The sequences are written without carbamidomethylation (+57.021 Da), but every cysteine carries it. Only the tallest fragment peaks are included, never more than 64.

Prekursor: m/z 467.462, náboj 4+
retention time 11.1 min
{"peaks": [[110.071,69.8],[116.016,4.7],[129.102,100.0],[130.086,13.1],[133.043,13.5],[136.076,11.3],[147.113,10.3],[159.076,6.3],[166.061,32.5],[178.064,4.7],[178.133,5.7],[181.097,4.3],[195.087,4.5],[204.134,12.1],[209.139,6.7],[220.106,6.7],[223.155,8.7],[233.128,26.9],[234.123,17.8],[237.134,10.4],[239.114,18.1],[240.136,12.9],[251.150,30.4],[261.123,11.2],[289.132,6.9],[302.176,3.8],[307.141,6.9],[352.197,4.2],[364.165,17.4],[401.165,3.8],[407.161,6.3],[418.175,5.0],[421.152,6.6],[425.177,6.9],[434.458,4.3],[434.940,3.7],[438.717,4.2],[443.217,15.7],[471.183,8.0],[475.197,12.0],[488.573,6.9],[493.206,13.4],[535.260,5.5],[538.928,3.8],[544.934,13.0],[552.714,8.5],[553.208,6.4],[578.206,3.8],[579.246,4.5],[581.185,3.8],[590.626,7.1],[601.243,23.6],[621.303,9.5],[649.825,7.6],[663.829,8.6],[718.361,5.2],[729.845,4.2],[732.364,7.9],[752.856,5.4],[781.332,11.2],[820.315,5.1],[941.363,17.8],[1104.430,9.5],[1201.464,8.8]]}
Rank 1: IHTGEKPYCCKECGK - 99%
PTMs: only the fixed ones; Formula: C77H123N23O25S3; Backbone bonds with an ion: 11 of 14
Fragment ions:
imm(H) 110.07
y1-H2O 129.10
y1-NH3 130.09
imm(C(cam)) 133.04
imm(Y) 136.08
y1 147.11
y2 204.13
a2 223.16
b2 251.15
b3 352.20
y3 364.17
y9+++ 401.17
internal-CKE 418.18
internal-PYC 421.15
internal-HTGE 425.18
y7++ 471.18
y4-H2O 475.20
y4 493.21
y8++ 552.71
internal-CCKE 578.21
internal-PYCC 581.19
y9++ 601.24
y5 621.30
y6 781.33
y7 941.36
y8 1104.43

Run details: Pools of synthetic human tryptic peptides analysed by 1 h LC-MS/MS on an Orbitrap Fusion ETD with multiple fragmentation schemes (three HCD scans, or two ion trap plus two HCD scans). For these spectra the fragmentation method was HCD. No biological sample was used; the peptides were synthesised.